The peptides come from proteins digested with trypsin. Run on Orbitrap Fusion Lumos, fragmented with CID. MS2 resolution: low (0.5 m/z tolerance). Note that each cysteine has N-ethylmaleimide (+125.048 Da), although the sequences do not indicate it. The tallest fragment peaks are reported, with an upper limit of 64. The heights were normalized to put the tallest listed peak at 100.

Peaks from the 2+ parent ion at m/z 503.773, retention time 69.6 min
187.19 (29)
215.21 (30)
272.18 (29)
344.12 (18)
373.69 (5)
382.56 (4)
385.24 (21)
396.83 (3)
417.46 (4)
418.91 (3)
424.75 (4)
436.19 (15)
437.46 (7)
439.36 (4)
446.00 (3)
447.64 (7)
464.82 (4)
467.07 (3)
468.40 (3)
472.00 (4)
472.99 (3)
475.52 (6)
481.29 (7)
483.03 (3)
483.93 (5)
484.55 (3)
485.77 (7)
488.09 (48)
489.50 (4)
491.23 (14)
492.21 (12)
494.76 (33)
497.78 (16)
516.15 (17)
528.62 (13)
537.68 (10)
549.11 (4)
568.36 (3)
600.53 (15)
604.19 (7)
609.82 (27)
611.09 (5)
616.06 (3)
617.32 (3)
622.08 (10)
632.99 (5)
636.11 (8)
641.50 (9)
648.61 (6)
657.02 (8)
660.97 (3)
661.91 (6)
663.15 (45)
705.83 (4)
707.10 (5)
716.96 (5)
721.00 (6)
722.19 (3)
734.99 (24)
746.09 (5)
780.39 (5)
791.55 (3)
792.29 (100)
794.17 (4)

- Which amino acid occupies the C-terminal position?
  Arginine, i.e. R.

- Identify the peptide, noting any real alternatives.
  TLEFMIPR
Conf.: 99%
Could also be: nothing close

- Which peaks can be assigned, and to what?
  - a2, 187.19
- b2, 215.21
- y2, 272.18
- b3, 344.12
- y3, 385.24
- b4, 491.23
- p-H2O++, 494.76
- y4, 516.15
- b5-H2O, 604.19
- b5, 622.08
- y5, 663.15
- y6, 792.29

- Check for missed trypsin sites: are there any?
  There are none.

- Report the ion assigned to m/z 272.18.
  The peak at m/z 272.18 is y2: the last 2 residues (PR), charge 1+.

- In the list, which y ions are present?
  y2, y3, y4, y5 and y6.

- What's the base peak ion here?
  m/z 792.29 is assigned as y6, that is, the last 6 residues (EFMIPR), charge 1+.